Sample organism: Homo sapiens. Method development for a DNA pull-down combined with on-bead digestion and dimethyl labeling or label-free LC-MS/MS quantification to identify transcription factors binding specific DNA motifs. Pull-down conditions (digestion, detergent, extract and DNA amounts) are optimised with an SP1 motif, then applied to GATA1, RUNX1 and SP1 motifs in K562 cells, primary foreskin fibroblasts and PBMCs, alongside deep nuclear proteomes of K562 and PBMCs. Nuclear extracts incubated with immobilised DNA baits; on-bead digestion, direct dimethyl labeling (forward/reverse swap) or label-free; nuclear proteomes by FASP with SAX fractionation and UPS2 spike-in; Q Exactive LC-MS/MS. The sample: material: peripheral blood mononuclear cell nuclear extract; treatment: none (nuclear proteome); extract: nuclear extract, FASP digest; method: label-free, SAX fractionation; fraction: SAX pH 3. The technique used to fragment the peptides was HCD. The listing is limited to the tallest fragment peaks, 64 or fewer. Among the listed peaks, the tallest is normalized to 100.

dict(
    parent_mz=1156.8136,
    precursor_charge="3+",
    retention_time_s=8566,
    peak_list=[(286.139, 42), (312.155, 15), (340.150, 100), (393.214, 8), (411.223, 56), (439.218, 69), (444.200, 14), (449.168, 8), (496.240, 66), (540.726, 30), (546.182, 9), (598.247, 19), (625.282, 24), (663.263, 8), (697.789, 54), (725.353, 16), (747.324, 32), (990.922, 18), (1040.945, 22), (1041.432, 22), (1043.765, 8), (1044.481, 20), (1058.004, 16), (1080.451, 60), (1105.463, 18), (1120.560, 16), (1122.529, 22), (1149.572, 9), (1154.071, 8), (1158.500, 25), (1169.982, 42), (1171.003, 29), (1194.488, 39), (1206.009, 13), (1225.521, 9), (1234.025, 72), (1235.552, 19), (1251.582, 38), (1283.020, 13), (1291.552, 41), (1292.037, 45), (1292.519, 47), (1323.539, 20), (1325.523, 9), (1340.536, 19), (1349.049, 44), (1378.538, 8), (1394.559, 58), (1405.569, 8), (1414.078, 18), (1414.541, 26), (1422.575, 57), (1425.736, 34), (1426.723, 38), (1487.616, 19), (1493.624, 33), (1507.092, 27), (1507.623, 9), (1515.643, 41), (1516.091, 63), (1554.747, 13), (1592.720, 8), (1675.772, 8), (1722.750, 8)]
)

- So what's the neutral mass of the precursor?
  3467.419 Da, i.e. (m/z − 1.00728) × 3.

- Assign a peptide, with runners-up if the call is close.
  (pyro)-QVEVGEFDDGAEETEEEVVAENPC(cam)QNHHC(cam)K
Reliability: 0.99
Other contenders: none in contention

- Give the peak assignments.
  b3 at 340.150 | y21^2+ at 1234.025 | b4 at 439.218 | b5 at 496.240 | y8 at 1080.451 | y11 at 1394.559 | y24^2+ at 1422.575 | a4 at 411.223 | y11^2+ at 697.789 | y23^2+ at 1349.049 | y19^2+ at 1169.982 | internal EVG at 286.139 | y22^2+ at 1291.552 | y9 at 1194.488 | y12 at 1493.624 | y12^2+ at 747.324 | y8^2+ at 540.726 | y26-NH3^2+ at 1507.092 | b6 at 625.282 | y17^2+ at 1040.945 | b10-H2O at 1041.432 | y10 at 1323.539 | y23-NH3^2+ at 1340.536 | y18^2+ at 1105.463 | y24-NH3^2+ at 1414.078 | a3 at 312.155 | y3 at 444.200 | y22-NH3^2+ at 1283.020 | y21-NH3^2+ at 1225.521 | y27^3+ at 1043.765 | y13 at 1592.720 | internal GEFD at 449.168